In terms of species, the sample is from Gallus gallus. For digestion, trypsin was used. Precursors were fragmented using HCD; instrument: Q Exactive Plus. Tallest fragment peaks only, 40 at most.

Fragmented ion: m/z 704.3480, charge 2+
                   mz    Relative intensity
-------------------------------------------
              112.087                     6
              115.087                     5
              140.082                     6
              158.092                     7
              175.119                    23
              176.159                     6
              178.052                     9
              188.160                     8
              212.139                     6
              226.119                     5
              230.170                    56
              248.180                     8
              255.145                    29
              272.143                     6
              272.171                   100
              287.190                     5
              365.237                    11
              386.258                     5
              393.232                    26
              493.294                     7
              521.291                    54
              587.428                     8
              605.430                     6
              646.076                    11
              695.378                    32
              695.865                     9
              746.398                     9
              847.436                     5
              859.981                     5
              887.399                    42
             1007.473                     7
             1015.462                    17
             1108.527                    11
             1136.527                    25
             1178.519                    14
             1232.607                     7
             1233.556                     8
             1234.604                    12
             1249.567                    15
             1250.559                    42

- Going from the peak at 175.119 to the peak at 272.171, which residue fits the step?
  Observed difference: 97.052. Matching residue: proline (P). Residue mass: 97.053.

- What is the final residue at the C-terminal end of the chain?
  Arginine (R).

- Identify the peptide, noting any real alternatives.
  - (+229.16)-YQPQTC(+57.02)EPR, probability 99%

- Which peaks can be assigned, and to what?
  112.087 imm R-NH3, 158.092 y1-NH3, 175.119 y1, 226.119 QP internal, 230.170 whole tag, 255.145 y2-NH3, 272.171 y2, 365.237 a1, 393.232 b1, 493.294 a2, 521.291 b2, 746.398 b4, 847.436 b5, 887.399 y7, 1007.473 b6, 1015.462 y8, 1108.527 a7, 1136.527 b7, 1233.556 b8

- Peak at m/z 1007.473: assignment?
  m/z 1007.473 corresponds to b6, i.e. the first 6 residues (YQPQTC), charge 1+.

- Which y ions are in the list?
  y1, y2, y7 and y8.

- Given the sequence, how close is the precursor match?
  Calculation gives m/z 704.3480, hence an error of -0.1 ppm.

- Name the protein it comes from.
  Beta-1,4-galactosyltransferase (B4GALT3, A0A8V1A4L8), residues 114 to 122.